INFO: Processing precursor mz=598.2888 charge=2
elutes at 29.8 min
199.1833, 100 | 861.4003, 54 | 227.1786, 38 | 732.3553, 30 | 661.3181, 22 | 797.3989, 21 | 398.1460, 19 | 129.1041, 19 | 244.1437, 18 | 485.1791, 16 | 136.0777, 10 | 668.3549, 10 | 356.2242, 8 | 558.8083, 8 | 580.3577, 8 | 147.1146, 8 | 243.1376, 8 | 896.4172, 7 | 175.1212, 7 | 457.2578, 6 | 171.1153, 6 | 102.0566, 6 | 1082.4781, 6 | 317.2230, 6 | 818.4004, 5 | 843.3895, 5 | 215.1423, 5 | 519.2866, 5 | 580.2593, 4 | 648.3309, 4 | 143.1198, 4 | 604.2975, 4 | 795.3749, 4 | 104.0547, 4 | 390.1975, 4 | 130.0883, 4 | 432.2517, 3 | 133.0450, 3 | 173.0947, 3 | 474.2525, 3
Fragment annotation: y1 (147.11), y3 (317.22), y4 (432.25), y5 (519.29), y6 (648.33), y7 (795.37), y8 (896.42), y10 (1082.48), b2 (171.12), y1-H2O (129.10), y1-NH3 (130.09), a2 (143.12), imm. E (102.06), imm. M (104.05)
Match: LGETM[Oxidation]ESN[Deamidated]GLK 0.90
Chemical formula: C48H82N12O21S | Calculated mass: 1194.5438 Da | Share of listed intensity explained: 17% | Bond coverage: 9 of 10 | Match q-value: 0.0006 | Organism: Carnobacterium maltaromaticum | Observed mass: 1194.563 Da | Stretches of unproven order: G9-L10

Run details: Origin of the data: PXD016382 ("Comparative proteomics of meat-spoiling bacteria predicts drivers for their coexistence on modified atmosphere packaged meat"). Sample conditions: material: bacterial cells; medium: meat simulation medium; time: exponential growth phase. The enzyme used for digestion was trypsin. Note that the data were acquired on Q Exactive HF-X with HCD fragmentation.